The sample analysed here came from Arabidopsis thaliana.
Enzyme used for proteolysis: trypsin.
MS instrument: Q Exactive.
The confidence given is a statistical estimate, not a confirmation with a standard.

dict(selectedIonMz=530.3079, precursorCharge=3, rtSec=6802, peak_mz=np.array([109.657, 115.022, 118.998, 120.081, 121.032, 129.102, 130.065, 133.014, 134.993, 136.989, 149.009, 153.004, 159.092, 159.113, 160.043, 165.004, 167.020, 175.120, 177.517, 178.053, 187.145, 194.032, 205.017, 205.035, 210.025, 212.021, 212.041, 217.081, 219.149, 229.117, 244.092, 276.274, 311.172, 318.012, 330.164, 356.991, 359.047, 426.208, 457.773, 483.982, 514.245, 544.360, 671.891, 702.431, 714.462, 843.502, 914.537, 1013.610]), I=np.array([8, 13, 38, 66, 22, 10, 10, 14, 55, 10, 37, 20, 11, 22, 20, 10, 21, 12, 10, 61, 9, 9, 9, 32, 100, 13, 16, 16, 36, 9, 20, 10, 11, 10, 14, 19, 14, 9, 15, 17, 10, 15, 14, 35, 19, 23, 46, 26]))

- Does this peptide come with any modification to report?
  Nope.

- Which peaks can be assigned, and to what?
  y1 +R	175.12
y4 +QIK	544.36
y6 +GL	714.46
y7 +E	843.50
y8 +A	914.54
y8^2	457.77
y9 +V	1013.61
y12^2 +TDI	671.89
a2	219.15
internal TDI	330.16
imm F	120.08

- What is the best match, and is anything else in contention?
  VFTDIVAEGLQIKR
Conf.: confident

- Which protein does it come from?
  GDSL esterase/lipase EXL6 (EXL6, Q93X94), residues 75 to 88; it is shared, with other genes numbering 1.